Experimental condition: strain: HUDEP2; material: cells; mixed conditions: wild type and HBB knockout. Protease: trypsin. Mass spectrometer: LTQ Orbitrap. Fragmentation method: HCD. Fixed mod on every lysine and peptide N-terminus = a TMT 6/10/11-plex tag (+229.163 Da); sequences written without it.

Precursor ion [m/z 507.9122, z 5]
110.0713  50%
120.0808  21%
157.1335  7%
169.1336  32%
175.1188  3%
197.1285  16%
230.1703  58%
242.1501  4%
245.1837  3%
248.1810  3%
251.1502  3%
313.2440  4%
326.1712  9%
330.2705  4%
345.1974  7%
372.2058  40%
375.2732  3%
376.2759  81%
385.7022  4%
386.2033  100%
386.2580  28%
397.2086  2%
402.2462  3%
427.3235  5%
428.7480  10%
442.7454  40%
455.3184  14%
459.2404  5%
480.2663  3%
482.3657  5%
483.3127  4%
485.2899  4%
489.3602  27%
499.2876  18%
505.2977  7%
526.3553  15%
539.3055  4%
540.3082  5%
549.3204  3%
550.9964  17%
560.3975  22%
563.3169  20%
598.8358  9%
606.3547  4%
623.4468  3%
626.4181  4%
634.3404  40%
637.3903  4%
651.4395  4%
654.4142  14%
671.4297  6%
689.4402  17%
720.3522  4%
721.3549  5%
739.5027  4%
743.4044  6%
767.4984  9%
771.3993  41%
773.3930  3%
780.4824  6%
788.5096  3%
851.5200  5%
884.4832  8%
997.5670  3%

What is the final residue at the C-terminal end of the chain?
K = lysine.

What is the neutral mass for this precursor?
That works out to 2534.525 Da: (m/z − 1.00728) × 5.

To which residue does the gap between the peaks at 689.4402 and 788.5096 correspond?
Gap 99.0694: valine (V), residue mass 99.0684.

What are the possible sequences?
FQEHIIQAPKPVEAIK - secure

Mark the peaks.
ion	m/z
y1	376.2759
y2	489.3602
y2++	245.1837
y3	560.3975
y4	689.4402
y5	788.5096
b2	505.2977
b3	634.3404
b4	771.3993
b4++	386.2033
b5	884.4832
b5++	442.7454
b6	997.5670
b6++	499.2876
b7++	563.3169
b8++	598.8358
b10+++	550.9964
y4-H2O	671.4297
a4	743.4044
int. PV-CO	169.1336
int. PV	197.1285
int. IQ	242.1501
int. HI	251.1502
int. PVE	326.1712
int. PVEA	397.2086
int. PK-CO	427.3235
int. PK	455.3184
int. APK	526.3553
int. PKPV	651.4395
int. QAPK	654.4142
int. PKPVE	780.4824
int. PKPVEA	851.5200
Imm-H	110.0713
Imm-F	120.0808
intact tag	230.1703

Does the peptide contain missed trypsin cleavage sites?
None.

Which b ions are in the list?
b2, b3, b4, b5, b6, b7, b8 and b10.